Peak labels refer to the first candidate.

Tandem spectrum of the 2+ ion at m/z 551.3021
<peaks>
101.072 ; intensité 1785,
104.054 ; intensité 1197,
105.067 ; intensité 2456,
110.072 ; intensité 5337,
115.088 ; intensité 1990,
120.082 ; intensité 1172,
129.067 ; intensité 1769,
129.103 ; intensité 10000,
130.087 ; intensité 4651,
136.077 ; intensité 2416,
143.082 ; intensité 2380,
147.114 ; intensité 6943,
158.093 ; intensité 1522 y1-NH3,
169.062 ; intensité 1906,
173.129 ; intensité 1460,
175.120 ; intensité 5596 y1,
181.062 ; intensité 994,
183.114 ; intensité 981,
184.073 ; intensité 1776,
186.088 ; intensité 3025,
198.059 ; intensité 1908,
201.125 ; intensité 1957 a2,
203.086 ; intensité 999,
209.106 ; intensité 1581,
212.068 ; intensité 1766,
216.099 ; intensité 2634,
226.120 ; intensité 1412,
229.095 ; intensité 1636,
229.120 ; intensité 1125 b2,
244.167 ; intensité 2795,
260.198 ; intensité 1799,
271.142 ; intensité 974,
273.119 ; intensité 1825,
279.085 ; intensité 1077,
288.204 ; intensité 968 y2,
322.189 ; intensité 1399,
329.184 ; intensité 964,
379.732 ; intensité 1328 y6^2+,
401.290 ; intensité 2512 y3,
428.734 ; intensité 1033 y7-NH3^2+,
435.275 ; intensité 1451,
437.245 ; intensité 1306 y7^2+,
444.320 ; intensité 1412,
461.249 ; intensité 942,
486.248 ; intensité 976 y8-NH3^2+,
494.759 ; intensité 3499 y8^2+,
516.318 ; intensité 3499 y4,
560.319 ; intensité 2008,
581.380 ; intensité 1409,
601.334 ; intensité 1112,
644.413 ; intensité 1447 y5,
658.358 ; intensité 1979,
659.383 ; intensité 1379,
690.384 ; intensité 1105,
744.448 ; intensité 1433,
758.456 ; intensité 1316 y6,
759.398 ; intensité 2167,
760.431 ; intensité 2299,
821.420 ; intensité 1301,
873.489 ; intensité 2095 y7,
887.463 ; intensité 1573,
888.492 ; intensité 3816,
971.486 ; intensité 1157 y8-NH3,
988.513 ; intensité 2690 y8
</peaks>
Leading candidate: IDDNKDIIR
Confidence: 0.99
Modified residues: none
Molecular formula: C46H80N14O17
Monoisotopic mass: 1100.5826 Da
Mass error: +6.4 ppm
Backbone bonds with an ion: 8 of 8
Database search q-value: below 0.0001
Source protein: Signal recognition particle subunit SRP68 (CAALFM_C306970WA, Q5ADN7)
Residues: 387-395
Organism: Candida albicans
Measured neutral mass: 1100.590 Da
Order not fixed by the main ion series: none
Probably co-isolated: SQGATVVTGGAR, 2+, precursor 552.30. Ions: 216.10 -> b2 | 273.12 -> b3 | 461.25 -> y5 | 560.32 -> y6 | 659.38 -> y7 | 760.43 -> y8 | 888.49 -> y10

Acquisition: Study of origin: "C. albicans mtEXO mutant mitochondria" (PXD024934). Sample organism: Candida albicans. Experimental condition: material: isolated mitochondria; extract: FASP trypsin digest. The proteins underwent trypsin digestion. The spectra come from LTQ Orbitrap Elite, and fragmentation was by HCD.